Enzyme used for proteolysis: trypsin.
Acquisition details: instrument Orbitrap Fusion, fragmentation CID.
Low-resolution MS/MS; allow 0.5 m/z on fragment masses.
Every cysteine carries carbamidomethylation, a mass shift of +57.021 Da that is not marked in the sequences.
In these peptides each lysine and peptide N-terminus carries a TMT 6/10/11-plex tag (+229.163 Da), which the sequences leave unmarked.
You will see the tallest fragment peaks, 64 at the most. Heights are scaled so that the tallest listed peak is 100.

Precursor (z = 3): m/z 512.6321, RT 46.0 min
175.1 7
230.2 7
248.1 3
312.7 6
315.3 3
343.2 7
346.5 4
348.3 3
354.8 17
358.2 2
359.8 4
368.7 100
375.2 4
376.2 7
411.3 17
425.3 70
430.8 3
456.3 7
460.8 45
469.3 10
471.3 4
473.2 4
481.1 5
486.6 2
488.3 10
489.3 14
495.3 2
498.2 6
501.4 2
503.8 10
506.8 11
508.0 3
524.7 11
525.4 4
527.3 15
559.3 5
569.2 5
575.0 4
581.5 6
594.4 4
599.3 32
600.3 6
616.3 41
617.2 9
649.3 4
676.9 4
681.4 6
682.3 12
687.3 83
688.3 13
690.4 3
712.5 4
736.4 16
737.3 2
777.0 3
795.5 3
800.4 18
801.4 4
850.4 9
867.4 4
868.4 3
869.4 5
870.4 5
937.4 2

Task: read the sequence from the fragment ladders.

Precursor at m/z 512.6321 and 3+, hence neutral mass 1534.874 Da.

y-ion series, C-terminus onward, starting at 19.018 (water plus a proton):
y1 175.1: +156.1 = R
y3 375.2: +200.1 = a gap consistent with A + E, or L/I + S, or T + V
y4 488.3: +113.1 = L/I
y5 559.3: +71.0 = A
y6 616.3: +57.0 = G
y7 687.3: +71.0 = A
y8 800.4: +113.1 = L/I
y9 937.4: +137.0 = H
What is left from the last y ion to MH+: 598.5 = an unresolved gap

b ions, from the N-terminus, starting at a proton (1.007):
b1 358.2: +357.2 = Q with the terminal +229.16
b2 471.3: +113.1 = L/I
b3 599.3: +128.0 = Q
b4 736.4: +137.1 = H

Sequence with mass gaps: QLQHLAGAL<200.1>R. L stands for leucine or isoleucine, which have the same mass.

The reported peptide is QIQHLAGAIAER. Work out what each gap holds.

AE accounts for the 200.1 gap (calc. 200.080).
Peptide mass: 1534.878 Da (calculated).

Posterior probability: 99%
Fragment matches: 175.1 = y_1, 375.2 = y_3, 488.3 = y_4, 559.3 = y_5, 616.3 = y_6, 687.3 = y_7, 800.4 = y_8, 937.4 = y_9, 469.3 = y_9²⁺, 358.2 = b_1, 471.3 = b_2, 599.3 = b_3, 736.4 = b_4, 368.7 = b_4²⁺, 425.3 = b_5²⁺, 460.8 = b_6²⁺, 489.3 = b_7²⁺, 681.4 = b_11²⁺, 506.8 = parent-H2O³⁺, 600.3 = b_3+i, 617.2 = y_6+i, 688.3 = y_7+i, 737.3 = b_4+i, 801.4 = y_8+i